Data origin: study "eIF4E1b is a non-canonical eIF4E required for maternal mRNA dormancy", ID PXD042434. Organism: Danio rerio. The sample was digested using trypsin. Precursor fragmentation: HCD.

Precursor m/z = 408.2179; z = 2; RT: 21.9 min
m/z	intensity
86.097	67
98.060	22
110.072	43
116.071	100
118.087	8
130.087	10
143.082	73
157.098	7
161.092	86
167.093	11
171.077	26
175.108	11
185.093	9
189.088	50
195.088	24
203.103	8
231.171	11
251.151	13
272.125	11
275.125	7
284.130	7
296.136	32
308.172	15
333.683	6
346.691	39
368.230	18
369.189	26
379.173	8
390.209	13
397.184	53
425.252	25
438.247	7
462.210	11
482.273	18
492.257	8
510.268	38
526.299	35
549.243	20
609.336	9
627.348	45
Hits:
- STTTGHLV 0.99
Modifications: none
Molecular formula: C34H58N10O13
Error: +3.4 ppm
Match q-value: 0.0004
Observed mass: 814.421 Da
Peptide ends: one end was not made by the enzyme
Order taken from the database: S1-T2
Ion assignments:
a2+	161.092
imm L/I	86.097
internal TTGH	397.184
b2+	189.088
y6+	627.348
imm H	110.072
y5+	526.299
internal TGH	296.136
b2-H2O+	171.077
y4+	425.252
internal GH	195.088
y3+	368.230
internal GHL	308.172
internal HL	251.151
y2+	231.171
internal GH-CO	167.093
internal TT-CO	175.108
b3-H2O+	272.125
internal TT-H2O	185.093
y6-H2O+	609.336
internal TT	203.103
y1+	118.087
b6-H2O++	284.130